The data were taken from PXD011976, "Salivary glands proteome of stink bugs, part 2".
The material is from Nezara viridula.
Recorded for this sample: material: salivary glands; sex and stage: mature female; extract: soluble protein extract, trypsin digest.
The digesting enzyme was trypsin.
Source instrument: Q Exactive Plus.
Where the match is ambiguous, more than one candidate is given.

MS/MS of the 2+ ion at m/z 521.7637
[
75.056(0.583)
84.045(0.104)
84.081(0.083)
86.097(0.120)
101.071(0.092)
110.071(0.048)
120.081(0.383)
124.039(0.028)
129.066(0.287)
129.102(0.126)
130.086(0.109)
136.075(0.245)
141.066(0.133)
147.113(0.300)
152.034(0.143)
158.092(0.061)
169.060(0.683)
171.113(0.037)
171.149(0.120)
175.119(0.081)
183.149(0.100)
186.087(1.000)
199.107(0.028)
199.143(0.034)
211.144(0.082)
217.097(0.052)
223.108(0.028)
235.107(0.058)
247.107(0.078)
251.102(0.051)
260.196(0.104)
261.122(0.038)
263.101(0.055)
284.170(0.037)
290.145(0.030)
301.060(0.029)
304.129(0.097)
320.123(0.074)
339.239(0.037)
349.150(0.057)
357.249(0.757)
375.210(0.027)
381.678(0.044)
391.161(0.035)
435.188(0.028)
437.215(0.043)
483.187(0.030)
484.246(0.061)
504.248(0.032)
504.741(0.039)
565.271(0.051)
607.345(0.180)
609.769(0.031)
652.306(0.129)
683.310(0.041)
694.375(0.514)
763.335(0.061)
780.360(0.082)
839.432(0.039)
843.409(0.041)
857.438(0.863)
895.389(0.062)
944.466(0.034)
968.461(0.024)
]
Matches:
1. GQYSSYPIK, 0.99
Mods: none
Formula: C48H71N11O15
Error: -0.3 ppm
Backbone bonds with an ion: 6 of 8
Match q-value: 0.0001
Source protein: Translocon Sec61/SecY plug domain-containing protein (NEZAVI_LOCUS1936, A0A9P0E6C2)
Taxon: Nezara viridula
Measured neutral mass: 1041.513 Da
Labelled peaks:
mz,ion
84.05,imm. Q-NH3
84.08,imm. K-NH3
86.10,imm. L/I
101.07,imm. Q
129.10,y1-H2O
130.09,y1-NH3
136.08,imm. Y
147.11,y1
158.09,a2
169.06,b2-NH3
183.15,internal PI-CO
186.09,b2
211.14,internal PI
223.11,internal YS-CO
251.10,internal YS
260.20,y2
261.12,internal YP
339.24,y3-H2O
349.15,b3
357.25,y3
435.19,internal SSYP
484.25,y8-H2O++
607.35,y5
694.38,y6
839.43,y7-H2O
857.44,y7